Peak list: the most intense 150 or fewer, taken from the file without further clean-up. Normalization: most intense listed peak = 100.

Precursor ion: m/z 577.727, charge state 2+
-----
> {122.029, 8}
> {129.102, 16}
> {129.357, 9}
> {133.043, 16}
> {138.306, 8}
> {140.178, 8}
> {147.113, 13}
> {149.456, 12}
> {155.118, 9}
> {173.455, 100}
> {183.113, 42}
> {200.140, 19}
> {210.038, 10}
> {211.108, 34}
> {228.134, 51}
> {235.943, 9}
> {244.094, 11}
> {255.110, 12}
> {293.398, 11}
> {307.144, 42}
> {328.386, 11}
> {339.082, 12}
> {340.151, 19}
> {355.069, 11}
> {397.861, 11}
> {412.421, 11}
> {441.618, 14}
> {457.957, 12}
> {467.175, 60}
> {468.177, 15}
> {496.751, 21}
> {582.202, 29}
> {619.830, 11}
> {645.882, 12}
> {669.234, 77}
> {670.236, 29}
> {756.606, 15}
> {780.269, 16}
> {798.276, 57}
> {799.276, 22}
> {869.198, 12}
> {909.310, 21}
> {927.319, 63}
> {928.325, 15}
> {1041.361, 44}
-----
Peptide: LNEESDC(cam)C(cam)K
Assignment confidence: 99%
Alternative assignments: none in contention
Matched intensity: 63%; Backbone bonds with an ion: 8 of 8; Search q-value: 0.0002; Protein: Uncharacterized protein (HMPREF0397_1404, D5RDW9)
Ion assignments:
y1-H2O 129.102
Imm-C(cam) 133.043
y1 147.113
a2 200.140
b2-NH3 211.108
b2 228.134
internal-NE 244.094
y2 307.144
b3-NH3 340.151
y3 467.175
y3 iso1 468.177
y4 582.202
y5 669.234
y5 iso1 670.236
y6-H2O 780.269
y6 798.276
y6 iso1 799.276
y7-H2O 909.310
y7 927.319
y7 iso1 928.325
y8 1041.361

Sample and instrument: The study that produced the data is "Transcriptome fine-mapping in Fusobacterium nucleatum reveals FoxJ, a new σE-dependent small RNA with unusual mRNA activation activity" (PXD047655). Species sampled: Fusobacterium nucleatum subsp. nucleatum ATCC 23726. Sample conditions: strain: ATCC 23726; material: cells; genome: NZ_CP028109.1. The peptides result from digestion with trypsin. Precursors were fragmented using HCD; instrument: Orbitrap Fusion.